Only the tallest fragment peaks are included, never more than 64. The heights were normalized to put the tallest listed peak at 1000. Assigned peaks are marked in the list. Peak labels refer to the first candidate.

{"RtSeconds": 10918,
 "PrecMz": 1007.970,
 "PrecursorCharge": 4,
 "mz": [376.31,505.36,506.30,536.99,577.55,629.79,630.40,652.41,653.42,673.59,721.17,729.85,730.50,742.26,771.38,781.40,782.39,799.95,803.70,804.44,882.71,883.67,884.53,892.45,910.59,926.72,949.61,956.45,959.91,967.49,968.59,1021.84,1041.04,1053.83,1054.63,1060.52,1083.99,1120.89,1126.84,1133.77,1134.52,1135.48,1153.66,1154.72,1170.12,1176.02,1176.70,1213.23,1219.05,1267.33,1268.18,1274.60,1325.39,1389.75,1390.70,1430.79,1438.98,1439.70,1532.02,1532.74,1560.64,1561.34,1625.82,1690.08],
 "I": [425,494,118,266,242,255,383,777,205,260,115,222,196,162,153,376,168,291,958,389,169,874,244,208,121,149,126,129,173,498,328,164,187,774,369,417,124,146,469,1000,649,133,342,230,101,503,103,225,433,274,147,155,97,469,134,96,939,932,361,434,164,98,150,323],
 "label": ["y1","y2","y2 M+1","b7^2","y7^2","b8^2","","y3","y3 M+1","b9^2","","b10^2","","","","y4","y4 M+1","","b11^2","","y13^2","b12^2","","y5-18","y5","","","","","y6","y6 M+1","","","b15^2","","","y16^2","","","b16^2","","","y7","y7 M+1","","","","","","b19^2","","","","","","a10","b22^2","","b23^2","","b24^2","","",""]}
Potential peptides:
1) [TMT6plex]-RVETNQDWSLM[Oxidation]C[Carbamidomethyl]PNEC[Carbamidomethyl]PGLDEVWGEEFEK[TMT6plex] - 99%
Mods: a TMT 6/10/11-plex tag on the N-terminus, oxidation on M11, carbamidomethylation on C12, carbamidomethylation on C16 and a TMT 6/10/11-plex tag on K29
Formula: C168[13C]8H264N42[15N]2O58S3
Calculated mass: 4027.8432 Da
Share of listed intensity explained: 55%

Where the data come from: The sample originates from Homo sapiens. Recorded for this sample: run type: fraction series; strain: Jurkat; material: cells; health: T-cell acute lymphoblastic leukemia cell line; time: 4 hours; tmt channels: vehicle (DMSO) x3, ALV1 1 µM, ALV2 1 µM; fraction: 7. Digest: trypsin. Data were collected with CID fragmentation on Orbitrap Fusion Lumos. Low-resolution MS/MS; allow 0.5 m/z on fragment masses.